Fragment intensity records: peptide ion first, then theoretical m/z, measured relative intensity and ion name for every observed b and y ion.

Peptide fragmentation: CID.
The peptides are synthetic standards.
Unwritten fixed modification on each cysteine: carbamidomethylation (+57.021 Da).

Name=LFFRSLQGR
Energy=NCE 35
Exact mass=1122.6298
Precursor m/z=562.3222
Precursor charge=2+
Product m/z Abundance   Ion
===================================
175.119     27.6        y1
232.140     24.1        y2
261.160     65.5        b2
282.668     3.4         b4(2+)
326.184     17.2        b5(2+)
358.712     10.3        y6(2+)
360.199     34.5        y3
382.726     3.4         b6(2+)
408.228     10.3        b3
432.246     58.6        y7(2+)
473.283     65.5        y4
505.780     48.3        y8(2+)
564.329     3.4         b4
651.361     20.7        b5
764.445     51.7        b6
863.485     13.8        y7
892.504     100.0       b7
949.525     93.1        b8

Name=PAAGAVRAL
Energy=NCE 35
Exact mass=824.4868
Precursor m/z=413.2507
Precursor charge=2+
Product m/z Abundance   Ion
===================================
132.102     2.0         y1
169.097     38.0        b2
203.139     1.0         y2
240.134     20.0        b3
265.176     1.0         y5(2+)
293.687     1.0         y6(2+)
297.156     8.0         b4
312.185     6.0         b7(2+)
329.206     6.0         y7(2+)
347.703     13.0        b8(2+)
359.240     10.0        y3
364.724     1.0         y8(2+)
368.193     15.0        b5
458.309     27.0        y4
467.261     5.0         b6
529.346     15.0        y5
586.367     49.0        y6
623.362     2.0         b7
657.404     100.0       y7
694.399     4.0         b8
728.441     18.0        y8

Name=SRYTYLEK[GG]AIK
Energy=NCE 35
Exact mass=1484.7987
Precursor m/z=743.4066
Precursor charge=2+
Product m/z Abundance   Ion
===================================
244.140     6.0         b2
260.197     8.0         y2
331.234     13.0        y3
351.711     2.0         y5(2+)
392.703     3.0         b6(2+)
407.204     6.0         b3
408.253     3.0         y6(2+)
457.224     2.0         b7(2+)
489.785     6.0         y7(2+)
508.251     16.0        b4
540.308     8.0         y8(2+)
573.372     62.0        y4
578.293     18.0        b8(2+)
613.812     20.0        b9(2+)
621.840     2.0         y9(2+)
670.354     21.0        b10(2+)
671.315     44.0        b5
699.891     17.0        y10(2+)
702.414     86.0        y5
784.399     62.0        b6
815.499     10.0        y6
913.441     100.0       b7
978.562     8.0         y7
1079.609    9.0         y8
1155.579    19.0        b8
1226.616    43.0        b9
1242.673    13.0        y9
1339.700    49.0        b10

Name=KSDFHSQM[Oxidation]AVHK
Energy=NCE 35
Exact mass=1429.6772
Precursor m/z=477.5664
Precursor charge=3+
Product m/z Abundance   Ion
===================================
147.113     4.2         y1
284.172     4.2         y2
331.161     18.8        b3
383.240     4.2         y3
408.705     12.5        y7(2+)
415.693     10.4        b7(2+)
454.277     6.2         y4
478.230     14.6        b4
524.729     4.2         b9(2+)
550.769     43.8        y9(2+)
601.313     10.4        y5
608.282     14.6        y10(2+)
615.289     10.4        b5
642.793     25.0        b11(2+)
651.798     100.0       y11(2+)
816.403     4.2         y7

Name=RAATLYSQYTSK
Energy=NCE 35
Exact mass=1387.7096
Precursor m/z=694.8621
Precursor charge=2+
Product m/z Abundance   Ion
===================================
234.145     25.0        y2
299.183     5.0         b3
335.193     30.0        y3
338.692     2.0         b6(2+)
357.177     1.0         y6(2+)
382.208     6.0         b7(2+)
400.230     7.0         b4
446.238     3.0         b8(2+)
495.251     2.0         y8(2+)
498.256     29.0        y4
513.314     33.0        b5
527.769     16.0        b9(2+)
578.293     13.0        b10(2+)
621.809     1.0         b11(2+)
626.314     7.0         y5
676.378     90.0        b6
713.346     30.0        y6
763.410     28.0        b7
876.410     22.0        y7
891.468     100.0       b8
989.494     7.0         y8
1054.532    84.0        b9
1090.542    4.0         y9
1155.579    78.0        b10
1161.579    5.0         y10
1232.616    11.0        y11
1242.611    43.0        b11

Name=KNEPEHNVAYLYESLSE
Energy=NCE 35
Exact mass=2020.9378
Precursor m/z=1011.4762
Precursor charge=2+
Product m/z Abundance   Ion
===================================
348.177     1.0         y3
372.188     2.0         b3
435.209     3.0         y4
510.249     2.0         b9(2+)
564.251     5.0         y5
591.781     4.0         b10(2+)
598.283     4.0         b5
648.323     8.0         b11(2+)
712.838     2.0         y12(2+)
727.314     16.0        y6
729.854     15.0        b12(2+)
735.342     10.0        b6
777.360     3.0         y13(2+)
794.376     35.0        b13(2+)
837.892     41.0        b14(2+)
840.399     13.0        y7
849.385     7.0         b7
894.434     100.0       b15(2+)
937.950     90.0        b16(2+)
947.429     5.0         y16(2+)
948.453     32.0        b8
1019.490    20.0        b9
1074.499    5.0         y9
1173.567    2.0         y10
1182.554    38.0        b10
1287.610    1.0         y11
1295.638    46.0        b11
1424.669    5.0         y12
1458.701    22.0        b12
1587.744    10.0        b13
1650.765    6.0         y14
1674.776    1.0         b14
1779.807    1.0         y15